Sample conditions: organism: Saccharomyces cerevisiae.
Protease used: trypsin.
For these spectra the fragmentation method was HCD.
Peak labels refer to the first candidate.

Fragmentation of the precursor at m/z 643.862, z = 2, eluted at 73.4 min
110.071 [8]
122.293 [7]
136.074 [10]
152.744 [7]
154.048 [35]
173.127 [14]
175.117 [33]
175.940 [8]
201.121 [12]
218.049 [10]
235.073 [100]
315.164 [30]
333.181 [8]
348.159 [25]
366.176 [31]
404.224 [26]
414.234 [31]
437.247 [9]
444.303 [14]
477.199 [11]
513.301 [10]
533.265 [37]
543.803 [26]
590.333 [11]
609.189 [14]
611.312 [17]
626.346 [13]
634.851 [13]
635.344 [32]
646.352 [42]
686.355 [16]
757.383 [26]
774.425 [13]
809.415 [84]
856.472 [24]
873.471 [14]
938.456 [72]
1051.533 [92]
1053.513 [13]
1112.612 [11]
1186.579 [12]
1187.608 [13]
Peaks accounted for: 175.117 -> y1 | 444.303 -> y3 | 646.352 -> y5 | 774.425 -> y7 | 437.247 -> y8^2 | 543.803 -> y10^2 | 201.121 -> b2 | 315.164 -> b3 | 414.234 -> b4 | 513.301 -> b5 | 1112.612 -> b11 | 686.355 -> y6-NH3 | 757.383 -> y7-NH3 | 856.472 -> y8-NH3 | 173.127 -> a2 | 634.851 -> parent-H2O^2 | 635.344 -> parent-NH3^2
Possible identities:
* SLNVVAGSDLRR	0.99
Mods: none
Formula: C53H95N19O18
Calculated monoisotopic mass: 1285.7102 Da
Bond coverage: 7 of 11
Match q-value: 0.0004
Stretches of unproven order: S1-L2, A6-G7, S8-D9, L10-R11